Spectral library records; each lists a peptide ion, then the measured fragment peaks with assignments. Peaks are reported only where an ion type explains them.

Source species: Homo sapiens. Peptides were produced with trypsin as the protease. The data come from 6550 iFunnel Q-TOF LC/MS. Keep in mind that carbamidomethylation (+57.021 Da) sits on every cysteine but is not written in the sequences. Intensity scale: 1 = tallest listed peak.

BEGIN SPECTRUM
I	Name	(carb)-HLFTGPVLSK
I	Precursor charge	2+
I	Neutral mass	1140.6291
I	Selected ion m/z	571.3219
Ion m/z & I(rel) & Ion \\
181.072 & 1.00 & b1 \\
182.073 & 0.15 & b1 iso1 \\
234.144 & 0.28 & y2 \\
294.154 & 0.53 & b2 \\
441.224 & 0.15 & b3 \\
524.263 & 0.11 & b4-H2O \\
562.807 & 0.66 & precursor-NH3²⁺ \\
600.361 & 0.17 & y6 \\
701.415 & 0.31 & y7 \\
848.481 & 0.13 & y8 \\
961.564 & 0.32 & y9 \\
END SPECTRUM
Estimated probability: 90%